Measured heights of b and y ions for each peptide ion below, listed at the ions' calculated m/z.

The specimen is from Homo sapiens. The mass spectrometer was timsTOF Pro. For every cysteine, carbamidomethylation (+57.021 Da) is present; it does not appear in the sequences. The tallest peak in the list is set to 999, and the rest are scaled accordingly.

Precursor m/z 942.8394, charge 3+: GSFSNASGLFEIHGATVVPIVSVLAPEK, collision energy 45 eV
[373.2082,789] "y3"
[379.1612,714] "b4"
[444.2453,672] "y4"
[557.3293,730] "y5"
[564.2413,672] "b6"
[708.2947,705] "b8"
[711.9319,269] "y14++"
[821.3788,92] "b9"
[842.4982,697] "y8"
[1003.5697,907] "y19++"
[1052.6350,395] "y10"
[1088.6224,999] "y21++"
[1132.1384,453] "y22++"
[1167.6570,663] "y23++"
[1250.7719,462] "y12"
[1340.7026,630] "b27++"

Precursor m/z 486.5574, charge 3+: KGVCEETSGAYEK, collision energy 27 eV
[276.1554,421] "y2"
[439.2187,999] "y3"
[510.2558,83] "y4"
[567.2773,158] "y5"
[574.2654,819] "b5"
[703.3079,473] "b6"

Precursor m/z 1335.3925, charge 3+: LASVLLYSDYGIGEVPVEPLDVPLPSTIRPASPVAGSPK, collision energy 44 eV
[388.2191,780] "y4"
[484.3130,337] "b5"
[533.8038,746] "y11++"
[597.3970,999] "b6"
[732.9121,533] "y15++"
[837.9805,505] "y17++"
[1212.6785,359] "y24++"
[1326.7340,359] "y26++"
[1355.2448,488] "y27++"
[1411.7867,163] "y28++"

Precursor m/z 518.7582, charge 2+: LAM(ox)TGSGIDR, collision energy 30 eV
[403.2299,430] "y3"
[547.2834,554] "y5"
[604.3049,999] "y6"
[705.3526,983] "y7"
[747.3705,539] "b8"
[852.3880,487] "y8"
[923.4251,616] "y9"

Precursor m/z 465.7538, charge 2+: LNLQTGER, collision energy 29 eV
[228.1343,854] "b2"
[361.1830,862] "y3"
[462.2307,991] "y4"
[469.2769,790] "b4"
[570.3246,999] "b5"
[590.2892,653] "y5"
[703.3734,806] "y6"
[817.4163,967] "y7"

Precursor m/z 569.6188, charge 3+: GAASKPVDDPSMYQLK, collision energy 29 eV
[388.2554,999] "y3"
[512.2827,841] "b6"
[551.3188,653] "y4"
[682.3593,645] "y5"
[724.3297,480] "b14++"
[769.3913,795] "y6"
[789.8953,370] "y14++"
[841.4050,440] "b9"
[866.4440,850] "y7"
[1195.5664,763] "y10"
[1292.6191,566] "y11"

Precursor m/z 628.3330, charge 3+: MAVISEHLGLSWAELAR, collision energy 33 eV
[359.2401,294] "y3"
[415.2374,276] "b4"
[559.3198,999] "y5"
[626.8435,594] "y11++"
[745.3992,658] "y6"
[791.4229,694] "y14++"
[832.4312,588] "y7"
[840.9570,470] "y15++"
[876.4756,494] "y16++"
[1002.5367,223] "y9"
[1051.5604,546] "b10"
[1115.6207,388] "y10"

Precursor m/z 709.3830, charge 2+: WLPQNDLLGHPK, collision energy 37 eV
[244.1656,325] "y2"
[300.1707,439] "b2"
[381.2245,373] "y3"
[438.2459,518] "y4"
[551.3300,454] "y5"
[664.4141,412] "y6"
[779.4410,247] "y7"
[867.4359,156] "b7"
[893.4839,999] "y8"
[1021.5425,138] "y9"
[1118.5953,743] "y10"
[1174.6003,244] "b10"
[1231.6793,256] "y11"

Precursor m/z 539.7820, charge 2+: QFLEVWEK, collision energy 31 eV
[276.1343,904] "b2"
[462.2347,809] "y3"
[518.2609,322] "b4"
[561.3031,474] "y4"
[617.3293,550] "b5"
[690.3457,816] "y5"
[803.4086,120] "b6"
[803.4298,999] "y6"
[950.4982,569] "y7"

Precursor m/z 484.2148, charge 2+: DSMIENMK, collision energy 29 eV
[278.1533,793] "y2"
[392.1962,577] "y3"
[521.2388,239] "y4"
[634.3229,999] "y5"
[765.3633,657] "y6"
[852.3954,174] "y7"

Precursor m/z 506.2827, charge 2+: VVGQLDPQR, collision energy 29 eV
[384.2242,488] "b4"
[400.2303,434] "y3"
[515.2573,473] "y4"
[628.3413,444] "y5"
[756.3999,232] "y6"
[813.4213,999] "y7"
[912.4897,246] "y8"

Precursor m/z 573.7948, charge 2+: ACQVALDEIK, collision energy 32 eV
[360.1336,559] "b3"
[389.2395,999] "y3"
[504.2664,634] "y4"
[688.3876,708] "y6"
[787.4560,932] "y7"
[915.5146,447] "y8"